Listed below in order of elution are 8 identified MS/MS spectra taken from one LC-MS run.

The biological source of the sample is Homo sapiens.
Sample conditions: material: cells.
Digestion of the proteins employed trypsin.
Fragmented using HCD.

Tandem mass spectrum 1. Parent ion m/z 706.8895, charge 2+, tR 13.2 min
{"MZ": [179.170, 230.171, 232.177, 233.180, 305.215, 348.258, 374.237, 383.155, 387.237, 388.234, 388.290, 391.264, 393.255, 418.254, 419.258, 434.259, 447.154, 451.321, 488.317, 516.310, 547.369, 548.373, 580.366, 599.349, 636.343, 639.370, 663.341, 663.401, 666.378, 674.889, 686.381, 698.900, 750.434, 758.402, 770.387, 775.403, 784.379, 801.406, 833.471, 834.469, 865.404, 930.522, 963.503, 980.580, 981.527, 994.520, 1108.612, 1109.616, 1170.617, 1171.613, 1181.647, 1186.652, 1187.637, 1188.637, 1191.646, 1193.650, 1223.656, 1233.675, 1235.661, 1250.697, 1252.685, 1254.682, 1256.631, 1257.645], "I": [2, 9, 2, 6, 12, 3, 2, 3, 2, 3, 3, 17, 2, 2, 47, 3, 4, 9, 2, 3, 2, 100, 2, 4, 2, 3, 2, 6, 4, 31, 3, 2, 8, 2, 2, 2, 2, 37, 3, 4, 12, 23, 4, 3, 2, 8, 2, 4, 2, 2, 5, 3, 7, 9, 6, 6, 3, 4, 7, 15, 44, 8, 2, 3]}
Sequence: (+304.21)-NPM(+15.99)SDPK(+304.21) (almost certain, 99%)
Mods: a TMTpro tag on the N-terminus, oxidation on M3 and a TMTpro tag on K7 | Monoisotopic mass: 1411.7626 Da | Error: +1.3 ppm | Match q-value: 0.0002 | Precursor neutral mass: 1411.764 Da | Stretches of unproven order: none
Ions assigned:
ion	m/z
intact tag	305.215
a1	391.264
b1	419.258
int. PM(+15.99)SD	447.154
y1	451.321
a2	488.317
b2	516.310
y2	548.373
b3-64	599.349
b3	663.341
y3	663.401
precursor-64^2	674.889
b4-64	686.381
y4	750.434
b5-64	801.406
y5-64	833.471
b5	865.404
y6-64	930.522
y6	994.520

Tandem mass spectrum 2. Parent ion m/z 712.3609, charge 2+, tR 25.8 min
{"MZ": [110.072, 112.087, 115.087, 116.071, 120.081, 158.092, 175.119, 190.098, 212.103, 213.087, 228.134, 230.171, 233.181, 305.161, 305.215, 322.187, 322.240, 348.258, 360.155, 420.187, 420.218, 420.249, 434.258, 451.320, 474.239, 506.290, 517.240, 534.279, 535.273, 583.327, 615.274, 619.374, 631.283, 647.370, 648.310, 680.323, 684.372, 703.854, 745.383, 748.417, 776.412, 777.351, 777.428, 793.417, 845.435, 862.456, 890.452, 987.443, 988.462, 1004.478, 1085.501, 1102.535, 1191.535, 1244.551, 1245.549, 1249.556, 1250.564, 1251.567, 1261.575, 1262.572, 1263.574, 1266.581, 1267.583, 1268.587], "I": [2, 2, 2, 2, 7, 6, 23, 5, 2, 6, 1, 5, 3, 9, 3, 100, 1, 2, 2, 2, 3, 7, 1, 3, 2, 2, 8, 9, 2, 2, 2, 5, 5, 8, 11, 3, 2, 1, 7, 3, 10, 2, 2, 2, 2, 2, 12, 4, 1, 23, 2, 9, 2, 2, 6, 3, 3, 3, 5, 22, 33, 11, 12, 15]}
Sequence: (+304.21)-DNLENPDFR (almost certain, 99%)
Mods: a TMTpro tag on the N-terminus | Monoisotopic mass: 1422.7064 Da | Error: +0.6 ppm | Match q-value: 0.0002 | Precursor neutral mass: 1422.707 Da | Stretches of unproven order: P6-D7
Ions assigned:
ion	m/z
immonium R-17	112.087
immonium F	120.081
y1-17	158.092
y1	175.119
int. NP	212.103
int. PD	213.087
int. NL	228.134
y2-17	305.161
intact tag	305.215
y2	322.187
int. PDF	360.155
y3-17	420.187
a2	506.290
y4-17	517.240
b2	534.279
a3	619.374
y5-17	631.283
b3	647.370
y5	648.310
precursor-17^2	703.854
a4	748.417
b4	776.412
y6	777.351
a5	862.456
b5	890.452
y8-17	987.443
y8	1004.478
b7-17	1085.501
b7	1102.535

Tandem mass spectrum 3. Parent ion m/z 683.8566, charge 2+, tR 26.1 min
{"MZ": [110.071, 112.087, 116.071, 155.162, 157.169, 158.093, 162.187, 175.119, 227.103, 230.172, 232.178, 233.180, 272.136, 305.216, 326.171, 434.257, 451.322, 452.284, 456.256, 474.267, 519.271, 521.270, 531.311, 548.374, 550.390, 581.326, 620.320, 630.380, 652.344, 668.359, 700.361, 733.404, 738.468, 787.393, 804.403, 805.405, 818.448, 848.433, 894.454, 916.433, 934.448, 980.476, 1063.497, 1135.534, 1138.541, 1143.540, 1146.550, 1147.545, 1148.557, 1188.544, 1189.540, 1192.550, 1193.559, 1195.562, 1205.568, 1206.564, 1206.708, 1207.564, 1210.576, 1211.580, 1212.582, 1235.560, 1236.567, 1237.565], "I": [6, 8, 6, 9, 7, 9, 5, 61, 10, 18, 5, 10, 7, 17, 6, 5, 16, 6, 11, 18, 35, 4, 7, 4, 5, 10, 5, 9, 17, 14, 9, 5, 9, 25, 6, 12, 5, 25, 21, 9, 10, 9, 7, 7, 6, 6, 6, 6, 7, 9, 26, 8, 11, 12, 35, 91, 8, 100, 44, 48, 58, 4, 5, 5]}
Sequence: (+304.21)-EEGLDMVNR (highly likely, 90%)
Mods: a TMTpro tag on the N-terminus | Monoisotopic mass: 1365.6883 Da | Error: +7.6 ppm | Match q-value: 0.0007 | Precursor neutral mass: 1365.699 Da | Stretches of unproven order: M6-N8
Ions assigned:
ion	m/z
immonium R-17	112.087
y1-17	158.093
y1	175.119
y2-17	272.136
intact tag	305.216
b1	434.257
y4	519.271
b3	620.320
b4	733.404
y7	804.403
b5	848.433

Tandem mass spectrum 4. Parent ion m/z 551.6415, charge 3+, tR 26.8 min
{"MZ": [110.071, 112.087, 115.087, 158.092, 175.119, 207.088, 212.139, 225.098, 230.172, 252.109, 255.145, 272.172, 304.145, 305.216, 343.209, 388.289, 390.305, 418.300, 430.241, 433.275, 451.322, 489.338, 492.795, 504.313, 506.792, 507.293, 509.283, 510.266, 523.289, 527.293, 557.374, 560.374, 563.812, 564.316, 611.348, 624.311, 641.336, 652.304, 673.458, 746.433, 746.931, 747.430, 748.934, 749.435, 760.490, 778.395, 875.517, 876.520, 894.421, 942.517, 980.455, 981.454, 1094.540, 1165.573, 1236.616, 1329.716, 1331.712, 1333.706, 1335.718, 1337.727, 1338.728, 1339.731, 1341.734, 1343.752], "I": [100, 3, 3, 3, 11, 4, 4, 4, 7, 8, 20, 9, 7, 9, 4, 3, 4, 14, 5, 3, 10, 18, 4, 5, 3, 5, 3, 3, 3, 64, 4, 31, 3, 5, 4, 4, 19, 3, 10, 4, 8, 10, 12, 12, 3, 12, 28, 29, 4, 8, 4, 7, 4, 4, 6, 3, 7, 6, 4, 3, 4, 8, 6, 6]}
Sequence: (+304.21)-LAALSDHNPSAPR (almost certain, 99%)
Mods: a TMTpro tag on the N-terminus | Monoisotopic mass: 1651.8967 Da | Error: +3.6 ppm | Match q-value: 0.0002 | Precursor neutral mass: 1651.903 Da | Stretches of unproven order: none
Ions assigned:
ion	m/z
immonium H	110.071
immonium R-17	112.087
y1-17	158.092
y1	175.119
int. HN	252.109
y2-17	255.145
y2	272.172
intact tag	305.216
y3	343.209
a1	390.305
b1	418.300
y4	430.241
b2	489.338
b7^2	506.792
y5-18	509.283
y5-17	510.266
y5	527.293
b3	560.374
b8^2	563.812
y6-17	624.311
y6	641.336
b4	673.458
b5	760.490
y7	778.395
b6	875.517
b6 iso1	876.520
y9	980.455

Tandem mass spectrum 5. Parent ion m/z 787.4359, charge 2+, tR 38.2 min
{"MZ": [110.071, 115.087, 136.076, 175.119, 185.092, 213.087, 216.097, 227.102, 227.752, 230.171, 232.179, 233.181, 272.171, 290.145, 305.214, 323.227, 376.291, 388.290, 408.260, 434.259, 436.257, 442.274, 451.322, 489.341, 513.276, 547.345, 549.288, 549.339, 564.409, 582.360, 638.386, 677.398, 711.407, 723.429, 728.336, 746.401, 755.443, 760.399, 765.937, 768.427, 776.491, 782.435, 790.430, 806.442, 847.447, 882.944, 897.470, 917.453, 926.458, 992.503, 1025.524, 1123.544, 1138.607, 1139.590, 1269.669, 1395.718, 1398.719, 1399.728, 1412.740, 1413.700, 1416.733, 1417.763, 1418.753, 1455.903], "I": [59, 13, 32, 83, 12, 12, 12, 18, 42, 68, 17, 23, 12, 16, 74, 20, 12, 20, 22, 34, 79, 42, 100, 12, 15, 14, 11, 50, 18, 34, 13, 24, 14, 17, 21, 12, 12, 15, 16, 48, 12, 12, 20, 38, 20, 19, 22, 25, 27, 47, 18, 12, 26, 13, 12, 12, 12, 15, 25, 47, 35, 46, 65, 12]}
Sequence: (+304.21)-MLQEGEMK(+304.21) (almost certain, 99%)
Mods: a TMTpro tag on the N-terminus and a TMTpro tag on K8 | Monoisotopic mass: 1572.8501 Da | Error: +4.6 ppm | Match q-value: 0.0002 | Precursor neutral mass: 1572.857 Da | Stretches of unproven order: none
Ions assigned:
ion	m/z
intact tag	305.214
a1	408.260
b1	436.257
y1	451.322
b2	549.339
y2	582.360
b3	677.398
y3	711.407
y4	768.427
b4	806.442
y5	897.470
b6	992.503
y6	1025.524
b7	1123.544
y7	1138.607

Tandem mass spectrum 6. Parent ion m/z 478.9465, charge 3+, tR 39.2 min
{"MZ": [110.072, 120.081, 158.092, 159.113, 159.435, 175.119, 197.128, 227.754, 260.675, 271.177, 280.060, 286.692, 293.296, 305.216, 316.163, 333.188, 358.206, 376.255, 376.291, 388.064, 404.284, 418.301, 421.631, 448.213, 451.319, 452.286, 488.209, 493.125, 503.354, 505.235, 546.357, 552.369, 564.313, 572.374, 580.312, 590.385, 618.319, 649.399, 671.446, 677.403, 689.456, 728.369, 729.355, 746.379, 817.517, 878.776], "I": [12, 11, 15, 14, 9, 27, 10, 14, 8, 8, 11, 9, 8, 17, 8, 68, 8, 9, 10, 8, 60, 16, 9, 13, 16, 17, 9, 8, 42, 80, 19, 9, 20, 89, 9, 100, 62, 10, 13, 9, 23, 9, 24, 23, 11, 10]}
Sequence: (+304.21)-VVSVQLGDGTR (almost certain, 99%)
Mods: a TMTpro tag on the N-terminus | Monoisotopic mass: 1433.8163 Da | Error: +1.0 ppm | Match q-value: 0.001 | Precursor neutral mass: 1433.818 Da | Stretches of unproven order: G9-T10
Ions assigned:
ion	m/z
y1-17	158.092
y1	175.119
intact tag	305.216
y3-17	316.163
y3	333.188
a1	376.291
b1	404.284
y4	448.213
y5-17	488.209
b2	503.354
y5	505.235
b3-18	572.374
b3	590.385
y6	618.319
b4-18	671.446
b4	689.456
y7-18	728.369
y7-17	729.355
y7	746.379
b5	817.517

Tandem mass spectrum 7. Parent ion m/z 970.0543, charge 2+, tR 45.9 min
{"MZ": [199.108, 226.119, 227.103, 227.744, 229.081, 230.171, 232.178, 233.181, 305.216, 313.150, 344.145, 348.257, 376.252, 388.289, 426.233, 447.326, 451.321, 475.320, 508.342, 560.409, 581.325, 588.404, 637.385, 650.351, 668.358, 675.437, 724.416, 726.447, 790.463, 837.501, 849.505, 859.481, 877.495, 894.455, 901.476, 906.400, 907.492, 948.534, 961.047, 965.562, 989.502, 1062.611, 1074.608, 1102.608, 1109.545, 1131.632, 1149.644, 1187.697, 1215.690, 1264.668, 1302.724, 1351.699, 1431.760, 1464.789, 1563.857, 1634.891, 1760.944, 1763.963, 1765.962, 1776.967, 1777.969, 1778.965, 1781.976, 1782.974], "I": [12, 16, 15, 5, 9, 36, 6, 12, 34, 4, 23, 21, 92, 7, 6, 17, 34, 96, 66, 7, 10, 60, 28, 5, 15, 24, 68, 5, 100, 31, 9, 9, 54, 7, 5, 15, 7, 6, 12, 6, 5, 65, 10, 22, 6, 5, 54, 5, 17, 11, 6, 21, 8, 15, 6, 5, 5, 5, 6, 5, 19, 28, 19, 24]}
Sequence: (+304.21)-AVLSDSPQLSEGK(+304.21) (almost certain, 99%)
Mods: a TMTpro tag on the N-terminus and a TMTpro tag on K13 | Monoisotopic mass: 1938.0919 Da | Error: +1.1 ppm | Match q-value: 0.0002 | Precursor neutral mass: 1938.094 Da | Stretches of unproven order: none
Ions assigned:
ion	m/z
int. PQ	226.119
intact tag	305.216
int. SPQ	313.150
a1	348.257
b1	376.252
int. SPQL	426.233
a2	447.326
y1	451.321
b2	475.320
y2	508.342
a3	560.409
b3	588.404
y3	637.385
b4	675.437
y4	724.416
b5	790.463
y5	837.501
a6	849.505
b6-18	859.481
b6	877.495
y6-17	948.534
precursor-18^2	961.047
y6	965.562
y7	1062.611
a8	1074.608
b8	1102.608
y8-18	1131.632
y8	1149.644
a9	1187.697
b9	1215.690
y9	1264.668
b10	1302.724
y10	1351.699
b11	1431.760
y11	1464.789
y12	1563.857

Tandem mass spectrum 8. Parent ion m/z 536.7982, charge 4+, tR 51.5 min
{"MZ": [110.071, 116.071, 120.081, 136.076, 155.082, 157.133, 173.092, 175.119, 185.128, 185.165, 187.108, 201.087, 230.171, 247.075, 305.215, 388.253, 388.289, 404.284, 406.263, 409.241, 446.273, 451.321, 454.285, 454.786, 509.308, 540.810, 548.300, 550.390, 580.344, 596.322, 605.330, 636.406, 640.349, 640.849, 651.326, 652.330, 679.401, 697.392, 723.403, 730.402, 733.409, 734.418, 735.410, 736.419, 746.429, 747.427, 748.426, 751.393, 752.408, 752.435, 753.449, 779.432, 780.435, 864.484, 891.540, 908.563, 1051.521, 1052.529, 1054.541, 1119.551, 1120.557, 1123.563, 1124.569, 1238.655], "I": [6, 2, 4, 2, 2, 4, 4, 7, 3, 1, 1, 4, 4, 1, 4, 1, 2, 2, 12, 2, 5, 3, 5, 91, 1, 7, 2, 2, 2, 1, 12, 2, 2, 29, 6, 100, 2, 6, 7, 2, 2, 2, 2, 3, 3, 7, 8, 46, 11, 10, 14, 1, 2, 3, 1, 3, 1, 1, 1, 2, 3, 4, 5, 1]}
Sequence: (+304.21)-TMDVIAEGDPGFK(+304.21)R (almost certain, 99%)
Mods: a TMTpro tag on the N-terminus and a TMTpro tag on K13 | Monoisotopic mass: 2143.1593 Da | Error: +2.1 ppm | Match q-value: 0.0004 | Precursor neutral mass: 2143.164 Da | Stretches of unproven order: M2-D3, G8-D9, P10-K13
Ions assigned:
ion	m/z
immonium F	120.081
int. PG	155.082
int. IA-28	157.133
int. AE-28	173.092
y1	175.119
int. IA	185.128
int. AE	201.087
int. MD	247.075
intact tag	305.215
b1	406.263
y5-17^2	446.273
y5^2	454.786
a2	509.308
y7^2	540.810
y8-18^2	596.322
y8^2	605.330
y9^2	640.849
b3	652.330
y10^2	697.392
a4	723.403
b4	751.393
b5	864.484
y5-17	891.540
y5	908.563